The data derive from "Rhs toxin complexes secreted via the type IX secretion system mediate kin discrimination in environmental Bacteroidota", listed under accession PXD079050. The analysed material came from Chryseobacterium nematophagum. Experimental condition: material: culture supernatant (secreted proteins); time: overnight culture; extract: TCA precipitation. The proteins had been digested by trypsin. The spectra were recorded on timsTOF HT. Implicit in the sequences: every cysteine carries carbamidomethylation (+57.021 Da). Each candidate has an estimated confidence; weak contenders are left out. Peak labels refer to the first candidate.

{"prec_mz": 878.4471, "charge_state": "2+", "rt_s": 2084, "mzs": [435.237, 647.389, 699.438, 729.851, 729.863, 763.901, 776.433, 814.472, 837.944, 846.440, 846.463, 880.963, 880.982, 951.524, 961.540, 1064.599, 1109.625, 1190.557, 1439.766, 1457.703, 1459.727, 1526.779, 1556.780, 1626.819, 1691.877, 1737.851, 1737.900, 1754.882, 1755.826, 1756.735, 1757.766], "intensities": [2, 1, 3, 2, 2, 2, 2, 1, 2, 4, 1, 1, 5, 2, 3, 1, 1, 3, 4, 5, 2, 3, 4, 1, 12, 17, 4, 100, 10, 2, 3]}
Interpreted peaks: 435.24 -> y3, 647.39 -> y5, 776.43 -> y6, 846.44 -> precursor-CH4SO²⁺, 961.54 -> y8, 1190.56 -> b11-H2O, 1556.78 -> y13
Top hit: QAM(+15.99)ETAFGKEVLPYR - 0.90
Chemical formula: C78H122N20O24S
Theoretical neutral mass: 1754.8662 Da
Precursor mass error: +7.7 ppm
Intensity explained: 9%
Bond coverage: 5 of 14
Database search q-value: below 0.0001
Neutral mass: 1754.880 Da
Order not shown by the fragments: Q1-A2, M3-F7, G8-K9, V11-L12, P13-R15